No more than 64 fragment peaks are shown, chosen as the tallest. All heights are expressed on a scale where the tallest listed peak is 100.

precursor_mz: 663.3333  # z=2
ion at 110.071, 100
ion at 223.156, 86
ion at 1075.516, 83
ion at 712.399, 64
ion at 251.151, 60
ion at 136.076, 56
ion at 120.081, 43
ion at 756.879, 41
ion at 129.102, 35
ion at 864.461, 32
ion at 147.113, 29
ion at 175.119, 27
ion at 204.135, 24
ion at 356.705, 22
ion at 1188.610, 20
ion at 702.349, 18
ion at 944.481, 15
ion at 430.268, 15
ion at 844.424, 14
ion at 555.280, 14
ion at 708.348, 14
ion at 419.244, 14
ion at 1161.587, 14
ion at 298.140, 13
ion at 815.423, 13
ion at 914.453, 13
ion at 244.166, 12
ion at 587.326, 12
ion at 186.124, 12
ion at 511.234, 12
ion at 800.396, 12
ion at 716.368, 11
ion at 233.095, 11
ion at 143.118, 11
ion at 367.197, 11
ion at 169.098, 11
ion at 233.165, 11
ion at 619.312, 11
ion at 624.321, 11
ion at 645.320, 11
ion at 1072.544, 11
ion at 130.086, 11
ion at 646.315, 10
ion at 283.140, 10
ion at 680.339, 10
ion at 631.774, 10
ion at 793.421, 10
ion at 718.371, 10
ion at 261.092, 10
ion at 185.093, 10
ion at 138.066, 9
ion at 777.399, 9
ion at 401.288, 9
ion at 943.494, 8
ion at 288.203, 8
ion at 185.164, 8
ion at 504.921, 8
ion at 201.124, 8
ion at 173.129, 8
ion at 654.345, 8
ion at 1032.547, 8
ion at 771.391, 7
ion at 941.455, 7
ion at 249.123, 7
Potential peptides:
1. HIMEIFSTYGK, secure
Calculated mass: 1324.6486 Da
Mass error: +2.6 ppm
Matched intensity: 55%
Measured neutral mass: 1324.652 Da
Peaks accounted for: y1 = 147.113, y2 = 204.135, y3 = 367.197, y5 = 555.280, y6 = 702.349, y7 = 815.423, y8 = 944.481, y9 = 1075.516, y10 = 1188.610, b2 = 251.151, b4 = 511.234, b5 = 624.321, b6 = 771.391, y1-H2O = 129.102, y1-NH3 = 130.086, y2-H2O = 186.124, b8-H2O = 941.455, a2 = 223.156, int. ME-CO = 233.095, int. ME = 261.092, immonium H = 110.071, immonium F = 120.081, immonium Y = 136.076

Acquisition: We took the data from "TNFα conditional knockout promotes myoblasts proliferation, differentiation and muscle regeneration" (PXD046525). The sample comes from Mus musculus. Sample conditions: material: primary myoblasts; genotype: floxed control (Tnf flox); time: 2 days differentiation; extract: nuclear protein fraction. Proteins were digested with trypsin. The fragmentation method was HCD, and the measurements were made on Orbitrap Exploris 480.